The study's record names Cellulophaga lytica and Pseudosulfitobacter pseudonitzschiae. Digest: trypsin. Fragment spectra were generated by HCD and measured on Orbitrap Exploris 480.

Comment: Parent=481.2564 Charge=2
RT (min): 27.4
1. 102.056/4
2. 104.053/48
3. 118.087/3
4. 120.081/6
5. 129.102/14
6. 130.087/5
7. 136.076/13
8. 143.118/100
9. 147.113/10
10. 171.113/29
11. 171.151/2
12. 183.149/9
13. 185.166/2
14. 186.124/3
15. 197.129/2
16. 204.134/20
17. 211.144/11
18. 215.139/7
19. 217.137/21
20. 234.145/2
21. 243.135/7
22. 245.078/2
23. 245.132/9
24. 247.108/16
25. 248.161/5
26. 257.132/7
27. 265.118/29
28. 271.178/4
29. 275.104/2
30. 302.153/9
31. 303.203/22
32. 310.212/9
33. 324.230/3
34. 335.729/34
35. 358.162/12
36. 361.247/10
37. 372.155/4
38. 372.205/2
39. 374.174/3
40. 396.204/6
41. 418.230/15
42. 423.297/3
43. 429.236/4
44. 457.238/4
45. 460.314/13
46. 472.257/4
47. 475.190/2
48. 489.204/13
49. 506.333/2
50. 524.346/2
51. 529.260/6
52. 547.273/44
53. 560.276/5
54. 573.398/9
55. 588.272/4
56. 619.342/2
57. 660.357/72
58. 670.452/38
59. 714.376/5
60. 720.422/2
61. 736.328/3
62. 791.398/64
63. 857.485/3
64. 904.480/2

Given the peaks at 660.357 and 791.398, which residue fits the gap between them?
The peaks are 131.041 apart, matching methionine (M) with residue mass 131.040.

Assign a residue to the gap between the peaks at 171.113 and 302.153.
The spacing of 131.040 matches methionine (M), whose residue mass is 131.040.

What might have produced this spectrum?
- GLMLEDVGK | 0.99

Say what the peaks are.
147.113 is y1, 204.134 is y2, 303.203 is y3, 418.230 is y4, 547.273 is y5, 660.357 is y6, 791.398 is y7, 396.204 is y7(2+), 904.480 is y8, 171.113 is b2, 302.153 is b3, 129.102 is y1-H2O, 130.087 is y1-NH3, 186.124 is y2-H2O, 529.260 is y5-H2O, 143.118 is a2, 215.139 is int LE-CO, 217.137 is int LM-CO, 243.135 is int LE, 245.078 is int ED, 245.132 is int LM, 358.162 is int LED, 374.174 is int MLE, 489.204 is int MLED, 102.056 is imm. E, 104.053 is imm. M

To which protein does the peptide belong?
Signal transduction histidine kinase, LytS (Celly_2118, F0REG4, Cellulophaga lytica), residues 198 to 206.

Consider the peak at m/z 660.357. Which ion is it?
m/z 660.357 is y6: the last 6 residues (LEDVGK), charge 1+.

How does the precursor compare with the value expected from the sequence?
Compared with the calculated m/z (481.2548), the error amounts to +3.4 ppm.

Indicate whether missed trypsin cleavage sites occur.
Zero missed sites.